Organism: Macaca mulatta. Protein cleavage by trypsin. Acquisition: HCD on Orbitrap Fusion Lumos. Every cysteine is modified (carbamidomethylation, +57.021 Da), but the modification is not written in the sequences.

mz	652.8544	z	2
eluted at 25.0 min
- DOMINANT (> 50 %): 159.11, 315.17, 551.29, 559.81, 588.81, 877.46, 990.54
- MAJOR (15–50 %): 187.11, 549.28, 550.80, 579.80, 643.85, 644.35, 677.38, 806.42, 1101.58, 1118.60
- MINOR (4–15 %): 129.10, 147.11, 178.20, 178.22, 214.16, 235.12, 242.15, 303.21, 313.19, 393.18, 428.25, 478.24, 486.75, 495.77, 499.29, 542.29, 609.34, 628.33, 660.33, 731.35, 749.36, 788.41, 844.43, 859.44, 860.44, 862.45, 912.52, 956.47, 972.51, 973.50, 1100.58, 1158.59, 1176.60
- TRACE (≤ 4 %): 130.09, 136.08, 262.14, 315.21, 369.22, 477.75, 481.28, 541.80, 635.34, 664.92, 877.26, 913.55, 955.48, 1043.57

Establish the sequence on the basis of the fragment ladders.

A neutral mass of 1303.694 Da follows from the precursor at m/z 652.8544 with charge 2+.

y ions: C-terminus first, starting mass water plus a proton (19.018):
y1 147.11: +128.09 = K
y2 262.14: +115.03 = D
y3 393.18: +131.04 = M
y4 549.28: +156.10 = R
y5 677.38: +128.10 = K
y6 806.42: +129.04 = E
y7 877.46: +71.04 = A
y8 990.54: +113.08 = L/I
y9 1118.60: +128.06 = Q
From the end of the y ladder to the whole peptide (MH+): 186.10 = tentatively S + V, order unknown

b ions read from the N-terminal end; the starting point is a proton (1.007):
b2 187.11: +186.10 = tentatively S + V, order unknown
b3 315.17: +128.06 = Q
b4 428.25: +113.08 = L/I
b5 499.29: +71.04 = A
b6 628.33: +129.04 = E
b8 912.52: +284.19 = tentatively K + R, order unknown
b9 1043.57: +131.05 = M
b10 1158.59: +115.02 = D
Taking water and the last b ion from MH+ leaves 128.10 = K

The steps fix [186.10]QLAEKRMDK, where a mass stands for residues that they leave open. Each L may be isoleucine.

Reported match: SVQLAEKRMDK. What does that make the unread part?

The gap of 186.10 is SV, calculated 186.100.
Its calculated mass is 1303.692 Da, and the precursor gives 1303.694.

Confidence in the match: firm
Peak labels: y1-H2O (129.10), y1-NH3 (130.09), y1 (147.11), a2 (159.11), b2 (187.11), internal-QL-CO (214.16), internal-QL (242.15), y2 (262.14), internal-QLA (313.19), b3 (315.17), y3 (393.18), b4 (428.25), b5-H2O (481.28), y8^2 (495.77), b5 (499.29), y4 (549.28), y9-H2O^2 (550.80), y9-NH3^2 (551.29), y9^2 (559.81), b10^2 (579.80), y10^2 (609.34), b6 (628.33), p-H2O^2 (643.85), p-NH3^2 (644.35), y5 (677.38), y6-H2O (788.41), y6 (806.42), y7-H2O (859.44), y7-H2O+i (860.44), y7 (877.46), b8 (912.52), y8 (990.54), b9 (1043.57), y9-H2O (1100.58), y9-NH3 (1101.58), y9 (1118.60), b10 (1158.59)